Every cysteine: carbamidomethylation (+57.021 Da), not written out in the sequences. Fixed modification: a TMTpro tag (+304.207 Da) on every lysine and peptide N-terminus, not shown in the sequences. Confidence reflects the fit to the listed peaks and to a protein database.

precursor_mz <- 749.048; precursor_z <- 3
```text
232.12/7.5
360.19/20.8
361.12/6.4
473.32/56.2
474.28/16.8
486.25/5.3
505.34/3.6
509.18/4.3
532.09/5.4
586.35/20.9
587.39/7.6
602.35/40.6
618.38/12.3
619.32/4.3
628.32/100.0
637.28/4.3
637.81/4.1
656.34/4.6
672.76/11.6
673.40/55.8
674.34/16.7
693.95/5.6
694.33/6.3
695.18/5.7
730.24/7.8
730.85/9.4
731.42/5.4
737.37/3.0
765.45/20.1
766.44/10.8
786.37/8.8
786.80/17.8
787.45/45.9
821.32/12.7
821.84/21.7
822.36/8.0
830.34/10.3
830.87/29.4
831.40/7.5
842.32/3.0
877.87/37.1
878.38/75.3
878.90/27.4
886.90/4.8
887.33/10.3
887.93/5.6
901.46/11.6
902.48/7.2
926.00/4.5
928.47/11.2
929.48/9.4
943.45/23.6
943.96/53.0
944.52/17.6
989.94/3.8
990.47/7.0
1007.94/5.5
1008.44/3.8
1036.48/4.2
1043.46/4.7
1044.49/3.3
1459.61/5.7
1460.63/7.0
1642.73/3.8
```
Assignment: AELFYDDDADLSIIQGR - confident
Formula: C93[13C]7H154N22[15N]2O34; Calculated mass: 2244.1235 Da; Matched intensity: 65%; Bonds covered: 14 of 16; Taxon: Streptomyces formicae; Neutral mass: 2244.122 Da; Order not shown by the fragments: A1-E2
Fragment assignments:
b8-H2O(2+)	628.32
b13-H2O(2+)	878.38
y4	473.32
y6	673.40
b14(2+)	943.96
b12(2+)	830.87
y5	586.35
y3	360.19
b4	765.45
b11(2+)	786.80
y4+i	474.28
y6+i	674.34
b12-H2O(2+)	821.32
b3	618.38
y8	901.46
b9(2+)	672.76
b5	928.47
b4+i	766.44
b13(2+)	887.33
y7	786.37
b10(2+)	730.24
y5+i	587.39
y2	232.12
y8+i	902.48
y3+i	361.12
b10	1459.61
b6	1043.46
y6-NH3	656.34
b3+i	619.32
b8(2+)	637.28
b16(2+)	1036.48
b2	505.34
b6+i	1044.49

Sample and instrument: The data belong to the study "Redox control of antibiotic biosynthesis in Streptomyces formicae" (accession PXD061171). Sample organism: Streptomyces formicae. Conditions of this sample: material: whole-cell biomass; medium: SFM agar; time: 5 days growth. The sample was digested using trypsin. Fragmentation by CID; spectra measured on Orbitrap Eclipse. Fragments were measured at unit resolution, so match them within 0.5 m/z.